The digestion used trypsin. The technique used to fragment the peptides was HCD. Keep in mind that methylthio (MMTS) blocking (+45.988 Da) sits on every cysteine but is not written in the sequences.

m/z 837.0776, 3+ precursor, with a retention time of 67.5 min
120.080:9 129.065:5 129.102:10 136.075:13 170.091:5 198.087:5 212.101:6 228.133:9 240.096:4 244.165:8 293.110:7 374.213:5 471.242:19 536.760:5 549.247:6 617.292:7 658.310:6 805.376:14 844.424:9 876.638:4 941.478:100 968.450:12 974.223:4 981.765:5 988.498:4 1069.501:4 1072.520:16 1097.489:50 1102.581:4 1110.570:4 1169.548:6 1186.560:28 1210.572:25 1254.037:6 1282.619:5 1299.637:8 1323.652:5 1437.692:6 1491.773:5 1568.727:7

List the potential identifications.
KDQQSAFYEILNMPNLNEAQR
Match confidence: 99%
Alternative assignments: none

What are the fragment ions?
y3 +AQR	374.21
y5 +NE	617.29
y7 +NL	844.42
y8 +P	941.48
y8++	471.24
y9 +M	1072.52
y9++	536.76
y10 +N	1186.56
y11 +L	1299.64
y18++	1069.50
b6	658.31
b7 +F	805.38
b8 +Y	968.45
b9 +E	1097.49
b9++	549.25
b10 +I	1210.57
b11 +L	1323.65
b12 +N	1437.69
b13 +M	1568.73
y10-NH3	1169.55
y11-NH3	1282.62
internal PN	212.10
internal LN	228.13
internal YE	293.11
imm F	120.08
imm Y	136.08

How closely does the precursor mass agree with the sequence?
m/z (calc) = 837.0762; error = +1.7 ppm.

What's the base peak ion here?
m/z 941.478 represents y8, namely the last 8 residues (PNLNEAQR), charge 1+.

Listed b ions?
b6, b7, b8, b9, b10, b11, b12 and b13.

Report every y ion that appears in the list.
y3, y5, y7, y8, y9, y10, y11 and y18.